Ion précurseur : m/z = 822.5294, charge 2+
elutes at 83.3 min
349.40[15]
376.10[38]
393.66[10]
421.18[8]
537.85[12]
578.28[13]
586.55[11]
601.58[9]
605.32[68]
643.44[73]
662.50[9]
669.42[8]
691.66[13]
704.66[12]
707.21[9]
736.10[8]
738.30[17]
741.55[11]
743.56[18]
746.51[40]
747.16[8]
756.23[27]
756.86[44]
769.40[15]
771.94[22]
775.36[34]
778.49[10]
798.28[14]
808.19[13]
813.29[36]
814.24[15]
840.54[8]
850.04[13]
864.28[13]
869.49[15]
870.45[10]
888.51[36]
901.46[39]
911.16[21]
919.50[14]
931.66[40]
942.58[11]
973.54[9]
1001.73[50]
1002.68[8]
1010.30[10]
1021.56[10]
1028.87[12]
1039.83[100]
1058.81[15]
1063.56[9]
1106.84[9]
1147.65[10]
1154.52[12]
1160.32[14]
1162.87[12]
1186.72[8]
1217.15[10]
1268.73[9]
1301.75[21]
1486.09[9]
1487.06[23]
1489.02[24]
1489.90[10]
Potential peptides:
- (tmt)-LFDGLILGPLK(tmt) (0.99)
Modifications: a TMT 6/10/11-plex tag on the N-terminus and a TMT 6/10/11-plex tag on K11
Elemental formula: C74[13C]8H136N14[15N]2O18
Calculated mass: 1643.0428 Da
Cleavages seen: 9 of 10
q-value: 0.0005
Taxon: Mus musculus
Residues the ladder does not order: P9-L10
Fragment matches: y8 at 1039.83, y4 at 643.44, b3 at 605.32, b7 at 1001.73, y1 at 376.10, prec-H2O^2 at 813.29, b6 at 888.51, b5 at 775.36, y10 at 1301.75, b8 at 1058.81, y6 at 869.49, y9 at 1154.52, y3 at 586.55, b10 at 1268.73, b4 at 662.50, b7+i at 1002.68

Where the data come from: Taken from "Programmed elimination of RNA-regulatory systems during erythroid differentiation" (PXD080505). The study's record names Homo sapiens and Mus musculus. Recorded for this sample: material: sorted blood reticulocytes; method: TMT multiplexed, SPS-MS3 with FAIMS; fraction: BPRP fraction 11. Protease used: trypsin. Fragmented by CID. MS2 resolution: low (0.5 m/z tolerance).